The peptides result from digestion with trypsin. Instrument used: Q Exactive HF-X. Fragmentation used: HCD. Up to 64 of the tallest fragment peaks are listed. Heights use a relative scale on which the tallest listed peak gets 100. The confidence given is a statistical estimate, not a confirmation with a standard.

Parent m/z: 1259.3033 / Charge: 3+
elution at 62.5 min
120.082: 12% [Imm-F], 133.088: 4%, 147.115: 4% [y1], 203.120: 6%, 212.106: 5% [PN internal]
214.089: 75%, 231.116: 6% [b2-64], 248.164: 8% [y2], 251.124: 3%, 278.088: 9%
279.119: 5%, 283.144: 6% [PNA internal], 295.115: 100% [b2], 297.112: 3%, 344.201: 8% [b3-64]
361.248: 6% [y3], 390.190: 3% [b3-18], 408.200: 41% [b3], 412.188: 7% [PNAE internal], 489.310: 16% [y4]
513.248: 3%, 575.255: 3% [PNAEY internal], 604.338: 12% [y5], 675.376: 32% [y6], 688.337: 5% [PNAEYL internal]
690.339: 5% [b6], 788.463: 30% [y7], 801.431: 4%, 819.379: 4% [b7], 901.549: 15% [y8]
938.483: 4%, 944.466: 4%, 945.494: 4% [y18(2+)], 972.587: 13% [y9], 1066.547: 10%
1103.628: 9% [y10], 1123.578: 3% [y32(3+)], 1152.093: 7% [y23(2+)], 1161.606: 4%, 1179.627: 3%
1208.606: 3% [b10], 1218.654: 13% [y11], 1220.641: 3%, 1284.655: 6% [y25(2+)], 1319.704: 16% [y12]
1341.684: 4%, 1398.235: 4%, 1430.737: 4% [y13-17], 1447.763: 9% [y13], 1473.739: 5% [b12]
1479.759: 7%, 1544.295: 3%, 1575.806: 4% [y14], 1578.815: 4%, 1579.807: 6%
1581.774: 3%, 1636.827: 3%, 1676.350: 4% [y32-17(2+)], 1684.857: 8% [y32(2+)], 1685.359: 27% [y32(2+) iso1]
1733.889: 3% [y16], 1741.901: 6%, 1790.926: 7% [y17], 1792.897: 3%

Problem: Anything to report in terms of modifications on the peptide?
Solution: Yes (oxidation on M2).

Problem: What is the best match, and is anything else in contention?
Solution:
1. FM[Oxidation]LPNAEYLIHQPMGGAVGGTQQTDMAIIADQLTK [secure, 99%]